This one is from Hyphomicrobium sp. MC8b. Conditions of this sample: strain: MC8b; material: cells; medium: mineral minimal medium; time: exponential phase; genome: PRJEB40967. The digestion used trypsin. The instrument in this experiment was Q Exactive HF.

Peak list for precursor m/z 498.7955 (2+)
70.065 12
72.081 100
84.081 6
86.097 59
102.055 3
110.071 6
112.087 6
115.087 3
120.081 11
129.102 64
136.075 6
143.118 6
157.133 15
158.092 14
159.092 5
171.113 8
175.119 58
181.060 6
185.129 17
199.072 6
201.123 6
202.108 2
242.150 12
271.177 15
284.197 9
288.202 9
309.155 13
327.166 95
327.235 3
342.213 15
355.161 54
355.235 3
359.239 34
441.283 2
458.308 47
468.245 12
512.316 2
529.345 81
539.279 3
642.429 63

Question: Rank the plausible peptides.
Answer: (pyro)-QSGVLAVALR - 0.99

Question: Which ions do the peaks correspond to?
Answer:
| m/z | ion |
|---|---|
| 72.081 | Imm-V |
| 86.097 | Imm-L/I |
| 112.087 | Imm-R-NH3 |
| 143.118 | internal AV-CO |
| 157.133 | internal LA-CO |
| 158.092 | y1-NH3 |
| 171.113 | internal AV |
| 175.119 | y1 |
| 181.060 | b2-H2O |
| 185.129 | internal LA |
| 199.072 | b2 |
| 242.150 | internal AVA |
| 271.177 | y2-NH3 |
| 284.197 | internal VLA |
| 288.202 | y2 |
| 327.166 | a4 |
| 342.213 | y3-NH3 |
| 355.161 | b4 |
| 355.235 | internal LAVA |
| 359.239 | y3 |
| 441.283 | y4-NH3 |
| 458.308 | y4 |
| 468.245 | b5 |
| 512.316 | y5-NH3 |
| 529.345 | y5 |
| 539.279 | b6 |
| 642.429 | y6 |

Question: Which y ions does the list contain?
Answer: y1, y2, y3, y4, y5 and y6.